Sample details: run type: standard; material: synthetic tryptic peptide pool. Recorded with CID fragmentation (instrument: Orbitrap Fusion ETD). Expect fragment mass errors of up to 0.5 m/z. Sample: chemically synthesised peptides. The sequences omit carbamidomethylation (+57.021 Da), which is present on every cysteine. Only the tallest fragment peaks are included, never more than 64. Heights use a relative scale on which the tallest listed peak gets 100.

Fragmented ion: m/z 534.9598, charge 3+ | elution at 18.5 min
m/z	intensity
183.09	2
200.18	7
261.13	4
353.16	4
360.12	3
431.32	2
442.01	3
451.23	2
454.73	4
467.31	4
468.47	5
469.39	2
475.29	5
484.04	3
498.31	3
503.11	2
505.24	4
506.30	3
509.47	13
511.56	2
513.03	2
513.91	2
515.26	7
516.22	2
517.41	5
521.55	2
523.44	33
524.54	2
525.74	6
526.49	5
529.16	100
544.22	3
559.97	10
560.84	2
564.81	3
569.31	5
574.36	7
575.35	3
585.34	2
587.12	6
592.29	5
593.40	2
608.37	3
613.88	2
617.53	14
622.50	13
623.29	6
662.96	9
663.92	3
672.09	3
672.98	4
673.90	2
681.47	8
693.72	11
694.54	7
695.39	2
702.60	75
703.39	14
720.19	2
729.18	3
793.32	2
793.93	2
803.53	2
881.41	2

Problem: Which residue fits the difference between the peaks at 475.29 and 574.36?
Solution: Spacing 99.07 -> valine (V), residue mass 99.07.

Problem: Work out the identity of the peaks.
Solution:
m/z 475.29: y4
m/z 574.36: y5
m/z 803.53: y7
m/z 587.12: y10^2
m/z 622.50: y11^2
m/z 200.18: b2
m/z 360.12: b3
m/z 544.22: b5
m/z 451.23: b8^2
m/z 515.26: b9^2
m/z 564.81: b10^2
m/z 183.09: b2-17
m/z 693.72: y12-18^2 or y12-17^2
m/z 702.60: y6 or y12^2
m/z 529.16: prec-18^3
m/z 575.35: y5 iso1

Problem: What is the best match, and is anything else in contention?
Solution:
1. AQCAIKQTQVTVQK - very high

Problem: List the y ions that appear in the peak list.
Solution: y4, y5, y7, y10 and y11.